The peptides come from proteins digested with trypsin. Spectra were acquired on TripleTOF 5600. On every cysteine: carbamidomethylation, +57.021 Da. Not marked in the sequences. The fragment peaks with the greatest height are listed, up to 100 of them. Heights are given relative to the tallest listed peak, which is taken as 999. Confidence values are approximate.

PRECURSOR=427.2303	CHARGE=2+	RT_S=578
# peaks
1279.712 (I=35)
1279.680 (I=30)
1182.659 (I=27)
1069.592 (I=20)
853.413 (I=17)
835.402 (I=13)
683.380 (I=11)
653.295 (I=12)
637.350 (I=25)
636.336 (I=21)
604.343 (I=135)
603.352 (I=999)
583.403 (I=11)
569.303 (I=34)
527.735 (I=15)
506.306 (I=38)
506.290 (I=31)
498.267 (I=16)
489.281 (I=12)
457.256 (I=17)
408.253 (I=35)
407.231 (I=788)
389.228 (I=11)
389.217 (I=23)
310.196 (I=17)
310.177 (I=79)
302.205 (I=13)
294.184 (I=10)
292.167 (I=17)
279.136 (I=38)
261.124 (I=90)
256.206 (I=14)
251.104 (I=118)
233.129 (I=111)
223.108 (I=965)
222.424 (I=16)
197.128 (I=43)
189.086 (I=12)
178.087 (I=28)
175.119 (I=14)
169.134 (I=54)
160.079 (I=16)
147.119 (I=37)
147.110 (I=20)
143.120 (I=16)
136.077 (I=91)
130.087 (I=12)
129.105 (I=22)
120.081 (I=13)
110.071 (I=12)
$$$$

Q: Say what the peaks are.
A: 147.110 is y(1) +K, 310.177 is y(2) +Y, 407.231 is y(3) +P, 603.352 is y(5) +PV, 251.104 is b(2) +SY, 130.087 is y(1)-NH3, 292.167 is y(2)-H2O, 389.217 is y(3)-H2O, 223.108 is a(2), 169.134 is PV-CO internal, 197.128 is PV internal, 233.129 is YP-CO internal, 261.124 is YP internal, 294.184 is PVP internal, 136.077 is imm. Y

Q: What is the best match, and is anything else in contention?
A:
#1 SYPVPYK - confident

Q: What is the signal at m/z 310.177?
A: Ion: y(2). m/z: 310.177. Corresponds to the last 2 residues (YK), charge 1+.